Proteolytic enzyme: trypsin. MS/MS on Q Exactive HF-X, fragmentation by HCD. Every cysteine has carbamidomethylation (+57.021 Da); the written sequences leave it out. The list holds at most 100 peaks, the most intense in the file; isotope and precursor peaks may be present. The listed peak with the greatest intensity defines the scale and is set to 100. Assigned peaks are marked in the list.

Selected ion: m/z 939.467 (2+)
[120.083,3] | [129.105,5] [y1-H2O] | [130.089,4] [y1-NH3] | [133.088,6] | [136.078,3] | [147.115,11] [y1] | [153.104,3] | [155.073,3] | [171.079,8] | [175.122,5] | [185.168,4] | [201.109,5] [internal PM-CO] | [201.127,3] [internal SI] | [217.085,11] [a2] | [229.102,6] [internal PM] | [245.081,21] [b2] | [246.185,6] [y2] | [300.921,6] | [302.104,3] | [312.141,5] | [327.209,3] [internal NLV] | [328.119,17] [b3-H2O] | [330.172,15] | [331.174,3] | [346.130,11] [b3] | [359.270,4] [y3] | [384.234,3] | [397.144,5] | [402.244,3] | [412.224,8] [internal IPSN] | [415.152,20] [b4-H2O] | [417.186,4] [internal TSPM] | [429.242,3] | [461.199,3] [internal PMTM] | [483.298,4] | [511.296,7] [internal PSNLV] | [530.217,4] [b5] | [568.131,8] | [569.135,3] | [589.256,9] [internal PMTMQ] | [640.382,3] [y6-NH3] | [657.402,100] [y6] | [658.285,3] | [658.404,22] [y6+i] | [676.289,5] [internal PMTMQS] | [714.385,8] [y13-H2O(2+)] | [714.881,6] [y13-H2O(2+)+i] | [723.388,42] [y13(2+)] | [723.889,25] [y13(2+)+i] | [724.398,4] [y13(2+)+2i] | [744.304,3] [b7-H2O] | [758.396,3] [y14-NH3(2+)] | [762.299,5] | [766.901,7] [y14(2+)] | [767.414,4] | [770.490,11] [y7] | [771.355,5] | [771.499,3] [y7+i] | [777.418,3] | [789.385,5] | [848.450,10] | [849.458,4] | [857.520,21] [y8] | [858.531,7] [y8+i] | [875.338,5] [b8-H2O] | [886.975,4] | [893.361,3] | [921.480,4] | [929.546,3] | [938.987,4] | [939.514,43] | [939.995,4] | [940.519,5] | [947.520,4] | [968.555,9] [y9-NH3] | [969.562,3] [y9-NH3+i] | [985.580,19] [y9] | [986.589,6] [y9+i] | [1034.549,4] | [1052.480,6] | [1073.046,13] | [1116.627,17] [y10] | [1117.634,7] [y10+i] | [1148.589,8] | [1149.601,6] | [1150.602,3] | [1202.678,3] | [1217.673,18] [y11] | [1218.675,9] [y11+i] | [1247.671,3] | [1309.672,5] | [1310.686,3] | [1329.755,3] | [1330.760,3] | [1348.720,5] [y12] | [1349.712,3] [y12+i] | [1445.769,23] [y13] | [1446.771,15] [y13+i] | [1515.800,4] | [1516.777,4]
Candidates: {"DETSPMTMQSIPSNLVK": 0.99}
Molecular formula: C78H132N20O29S2
Theoretical neutral mass: 1876.8911 Da
Matched intensity: 68%
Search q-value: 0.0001
Observed mass: 1876.919 Da
Residues whose order the peaks leave open: D1-E2, P12-N14